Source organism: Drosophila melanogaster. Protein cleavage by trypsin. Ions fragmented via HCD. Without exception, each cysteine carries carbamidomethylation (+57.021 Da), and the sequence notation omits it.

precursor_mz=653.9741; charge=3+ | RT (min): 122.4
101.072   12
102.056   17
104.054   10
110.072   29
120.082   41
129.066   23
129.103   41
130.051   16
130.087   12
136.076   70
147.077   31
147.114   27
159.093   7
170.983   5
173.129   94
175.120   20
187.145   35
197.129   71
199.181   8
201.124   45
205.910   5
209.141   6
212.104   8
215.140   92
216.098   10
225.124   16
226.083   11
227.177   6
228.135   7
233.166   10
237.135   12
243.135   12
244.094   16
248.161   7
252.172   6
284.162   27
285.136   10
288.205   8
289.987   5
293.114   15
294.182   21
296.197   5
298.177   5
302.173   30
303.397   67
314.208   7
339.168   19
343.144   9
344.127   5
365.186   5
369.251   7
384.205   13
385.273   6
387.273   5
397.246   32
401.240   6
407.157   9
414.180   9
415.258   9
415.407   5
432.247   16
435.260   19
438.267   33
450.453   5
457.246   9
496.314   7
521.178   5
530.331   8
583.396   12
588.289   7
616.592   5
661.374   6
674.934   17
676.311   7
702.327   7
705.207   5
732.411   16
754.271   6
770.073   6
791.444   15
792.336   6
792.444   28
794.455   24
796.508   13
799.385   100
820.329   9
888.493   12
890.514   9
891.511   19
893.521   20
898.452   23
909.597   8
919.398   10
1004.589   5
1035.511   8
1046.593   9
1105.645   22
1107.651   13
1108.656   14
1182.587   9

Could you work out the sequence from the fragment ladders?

A neutral mass of 1958.900 Da follows from the precursor at m/z 653.9741 with charge 3+.

y series, C-terminal end first, starting from the mass of water plus a proton (19.018):
y1 147.114: +128.096 = K
y2 294.182: +147.068 = F
y3 457.246: +163.064 = Y
y4 588.289: +131.043 = M
y5 702.327: +114.038 = N
y6 799.385: +97.058 = P
y7 898.452: +99.067 = V
y8 1035.511: +137.059 = H
y9 1182.587: +147.076 = F
Remaining mass between the last y ion and MH+: 777.32 = a gap, not read here

Together the steps give (777.32 Da)FHVPNMYFK, with each open stretch written as its mass.

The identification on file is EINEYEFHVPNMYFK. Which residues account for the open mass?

EINEYE weighs 777.318, for the gap of 777.32.
Calculated mass 1958.887 Da; observed 1958.900 Da.

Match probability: 0.99
Labelled peaks: 799.385 -> y6+; 215.140 -> a2+; 136.076 -> imm Y; 129.103 -> y1-H2O+; 120.082 -> imm F; 110.072 -> imm H; 147.114 -> y1+; 898.452 -> y7+; 294.182 -> y2+; 339.168 -> b3-H2O+; 102.056 -> a1+; 225.124 -> b2-H2O+; 384.205 -> FHV internal; 243.135 -> b2+; 130.087 -> y1-NH3+; 104.054 -> imm M; 457.246 -> y3+; 414.180 -> EFH internal; 343.144 -> PNM internal; 407.157 -> NEY internal; 1182.587 -> y9+; 1035.511 -> y8+; 588.289 -> y4+; 702.327 -> y5+